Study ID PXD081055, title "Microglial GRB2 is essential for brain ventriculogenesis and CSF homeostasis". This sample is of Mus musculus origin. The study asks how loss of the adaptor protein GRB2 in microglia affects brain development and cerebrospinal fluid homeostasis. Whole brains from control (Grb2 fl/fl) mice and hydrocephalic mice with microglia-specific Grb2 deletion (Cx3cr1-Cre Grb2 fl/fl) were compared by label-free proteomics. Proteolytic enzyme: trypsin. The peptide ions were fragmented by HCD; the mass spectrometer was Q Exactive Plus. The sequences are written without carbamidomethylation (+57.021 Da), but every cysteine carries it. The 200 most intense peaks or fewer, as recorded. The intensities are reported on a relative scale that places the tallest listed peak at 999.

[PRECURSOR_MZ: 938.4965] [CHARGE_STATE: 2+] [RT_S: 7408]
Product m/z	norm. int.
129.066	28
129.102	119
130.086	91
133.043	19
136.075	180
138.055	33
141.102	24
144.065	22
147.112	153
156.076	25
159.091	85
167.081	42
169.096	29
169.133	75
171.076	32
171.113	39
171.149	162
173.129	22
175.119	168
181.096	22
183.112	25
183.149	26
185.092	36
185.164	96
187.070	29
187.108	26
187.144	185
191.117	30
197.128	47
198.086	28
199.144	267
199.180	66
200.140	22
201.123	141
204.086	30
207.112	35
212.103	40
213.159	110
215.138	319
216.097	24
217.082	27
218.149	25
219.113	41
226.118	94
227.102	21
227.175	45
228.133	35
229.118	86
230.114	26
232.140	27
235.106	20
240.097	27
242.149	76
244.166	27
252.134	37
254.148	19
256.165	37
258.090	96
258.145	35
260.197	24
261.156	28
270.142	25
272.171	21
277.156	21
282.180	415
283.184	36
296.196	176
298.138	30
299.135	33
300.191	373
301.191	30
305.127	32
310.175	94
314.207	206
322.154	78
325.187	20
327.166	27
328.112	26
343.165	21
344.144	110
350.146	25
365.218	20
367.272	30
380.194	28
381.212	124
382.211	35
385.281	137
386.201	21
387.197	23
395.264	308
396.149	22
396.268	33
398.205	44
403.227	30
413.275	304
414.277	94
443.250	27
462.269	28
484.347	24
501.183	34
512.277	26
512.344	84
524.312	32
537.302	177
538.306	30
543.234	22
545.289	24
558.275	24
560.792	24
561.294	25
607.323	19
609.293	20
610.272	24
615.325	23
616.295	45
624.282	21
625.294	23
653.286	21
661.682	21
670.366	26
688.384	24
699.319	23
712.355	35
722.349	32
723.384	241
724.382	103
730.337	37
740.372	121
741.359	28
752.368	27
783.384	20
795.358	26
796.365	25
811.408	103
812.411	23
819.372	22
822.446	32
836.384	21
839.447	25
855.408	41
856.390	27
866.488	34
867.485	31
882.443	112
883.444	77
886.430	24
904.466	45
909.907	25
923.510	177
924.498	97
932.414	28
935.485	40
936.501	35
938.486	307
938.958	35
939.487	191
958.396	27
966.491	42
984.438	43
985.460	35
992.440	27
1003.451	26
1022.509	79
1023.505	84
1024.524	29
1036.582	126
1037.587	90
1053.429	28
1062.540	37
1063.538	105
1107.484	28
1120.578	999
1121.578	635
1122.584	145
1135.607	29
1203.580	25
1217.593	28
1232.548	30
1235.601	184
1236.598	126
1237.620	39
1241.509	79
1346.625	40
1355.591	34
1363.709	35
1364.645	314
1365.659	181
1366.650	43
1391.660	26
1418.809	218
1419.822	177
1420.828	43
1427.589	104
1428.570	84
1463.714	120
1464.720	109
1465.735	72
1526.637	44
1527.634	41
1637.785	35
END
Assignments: {"129.10": "y1-H2O", "130.09": "y1-NH3", "136.08": "imm(Y)", "147.11": "y1", "159.09": "imm(W)", "169.10": "SV-H2O internal", "171.11": "VA internal", "171.15": "a2", "173.13": "VT-CO internal", "183.11": "VT-H2O internal", "185.16": "LV-CO internal", "187.11": "SV internal", "187.14": "TL-CO internal", "197.13": "TL-H2O internal", "199.14": "b2", "201.12": "VT internal", "207.11": "AY-CO internal", "212.10": "PGG internal", "213.16": "LV internal", "215.14": "TL internal", "228.13": "GVA internal", "229.12": "VE internal", "235.11": "AY internal", "282.18": "b3-H2O", "283.18": "b3-H2O 13C", "296.20": "VTL-H2O internal", "299.14": "PGGS internal", "300.19": "b3", "310.18": "y2", "314.21": "VTL internal", "344.14": "VED internal", "381.21": "y3", "385.28": "a4", "395.26": "b4-H2O", "396.27": "b4-H2O 13C", "398.21": "PGGSV internal", "413.28": "b4", "414.28": "b4 13C", "443.25": "TLVE internal", "462.27": "y4-H2O", "484.35": "a5", "512.34": "b5", "537.30": "y5", "538.31": "y5 13C", "560.79": "y11++", "561.29": "y11++ 13C", "723.38": "y6", "724.38": "y6 13C", "822.45": "y7", "1120.58": "y11", "1121.58": "y11 13C", "1122.58": "y11 13C2", "1135.61": "b12-H2O", "1217.59": "y12-H2O", "1235.60": "y12", "1236.60": "y12 13C", "1346.63": "y13-H2O", "1364.65": "y13", "1365.66": "y13 13C", "1463.71": "y14", "1464.72": "y14 13C", "1465.74": "y14 13C2"}
Top hit: VVTLVEDPGGSVWGVAYK
Assignment confidence: firm, 99%
Could also be: none in contention
Formula: C87H134N20O26
Cleavages seen: 12 of 17
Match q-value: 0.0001
Protein match: Putative glutathione-specific gamma-glutamylcyclotransferase 2 (Chac2, Q9CQG1)
Position in protein: 49-66
Protein's organism: Mus musculus
Neutral mass: 1874.978 Da
Stretches of unproven order: P8-S11, G14-V15